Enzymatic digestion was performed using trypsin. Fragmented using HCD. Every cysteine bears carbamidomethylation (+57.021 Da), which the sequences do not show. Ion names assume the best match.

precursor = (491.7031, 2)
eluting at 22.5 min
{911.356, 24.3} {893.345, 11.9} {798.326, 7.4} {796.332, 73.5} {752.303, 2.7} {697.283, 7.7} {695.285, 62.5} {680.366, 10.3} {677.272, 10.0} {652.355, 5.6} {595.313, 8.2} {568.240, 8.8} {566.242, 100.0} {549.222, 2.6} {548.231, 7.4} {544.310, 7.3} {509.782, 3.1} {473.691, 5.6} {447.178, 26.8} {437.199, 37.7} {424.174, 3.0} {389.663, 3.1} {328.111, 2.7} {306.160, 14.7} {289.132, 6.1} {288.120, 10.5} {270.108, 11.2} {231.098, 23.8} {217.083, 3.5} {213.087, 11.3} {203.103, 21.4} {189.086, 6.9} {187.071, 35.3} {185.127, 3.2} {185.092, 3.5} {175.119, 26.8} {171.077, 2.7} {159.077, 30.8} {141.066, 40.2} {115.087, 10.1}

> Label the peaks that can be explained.
m/z 175.12: y1 +R
m/z 306.16: y2 +M
m/z 437.20: y3 +M
m/z 566.24: y4 +E
m/z 695.29: y5 +E
m/z 796.33: y6 +T
m/z 911.36: y7 +D
m/z 187.07: b2 +AD
m/z 288.12: b3 +T
m/z 289.13: y2-NH3
m/z 548.23: y4-H2O
m/z 677.27: y5-H2O
m/z 389.66: y6-H2O^2+
m/z 893.35: y7-H2O
m/z 447.18: y7-H2O^2+
m/z 270.11: b3-H2O
m/z 159.08: a2
m/z 189.09: internal DT-CO
m/z 203.10: internal TE-CO
m/z 213.09: internal TE-H2O
m/z 217.08: internal DT
m/z 231.10: internal TE

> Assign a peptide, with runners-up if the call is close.
  ADTEEMMR (prob. 99%)

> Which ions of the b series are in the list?
b2 and b3.